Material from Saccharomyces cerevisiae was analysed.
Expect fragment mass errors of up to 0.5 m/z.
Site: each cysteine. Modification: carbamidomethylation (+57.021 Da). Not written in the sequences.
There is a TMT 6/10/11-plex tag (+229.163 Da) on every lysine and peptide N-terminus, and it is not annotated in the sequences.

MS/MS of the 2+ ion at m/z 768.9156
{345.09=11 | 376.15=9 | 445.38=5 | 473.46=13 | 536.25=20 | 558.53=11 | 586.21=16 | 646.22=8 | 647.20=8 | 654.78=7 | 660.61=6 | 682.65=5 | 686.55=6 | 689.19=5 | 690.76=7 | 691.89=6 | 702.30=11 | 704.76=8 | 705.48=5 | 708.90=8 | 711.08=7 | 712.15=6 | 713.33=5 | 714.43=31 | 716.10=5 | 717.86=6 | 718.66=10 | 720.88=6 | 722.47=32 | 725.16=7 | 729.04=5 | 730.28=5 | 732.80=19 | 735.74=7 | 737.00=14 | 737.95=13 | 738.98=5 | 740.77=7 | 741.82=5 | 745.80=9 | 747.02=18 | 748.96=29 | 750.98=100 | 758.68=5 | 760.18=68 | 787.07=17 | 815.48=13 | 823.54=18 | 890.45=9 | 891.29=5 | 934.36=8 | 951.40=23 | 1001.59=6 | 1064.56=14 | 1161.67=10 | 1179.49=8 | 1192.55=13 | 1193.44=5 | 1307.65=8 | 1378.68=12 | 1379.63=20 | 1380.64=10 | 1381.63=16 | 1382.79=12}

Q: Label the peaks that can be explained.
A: 376.15 y1 +K; 536.25 y2 +C; 722.47 y3 +W; 823.54 y4 +T; 951.40 y5 +Q; 1064.56 y6 +I; 1192.55 y7 +Q; 345.09 b1 +D; 473.46 b2 +Q; 586.21 b3 +I; 714.43 b4 +Q; 815.48 b5 +T; 1001.59 b6 +W; 1161.67 b7 +C; 705.48 y3-NH3; 934.36 y5-NH3; 445.38 a2; 760.18 precursor-H2O++; 1193.44 y7 isotope

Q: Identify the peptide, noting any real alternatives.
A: DQIQTWCK
Est. probability: 0.99

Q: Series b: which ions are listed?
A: b1, b2, b3, b4, b5, b6 and b7.

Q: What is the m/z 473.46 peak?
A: The ion at m/z 473.46 is b2, corresponding to the first 2 residues (DQ), charge 1+.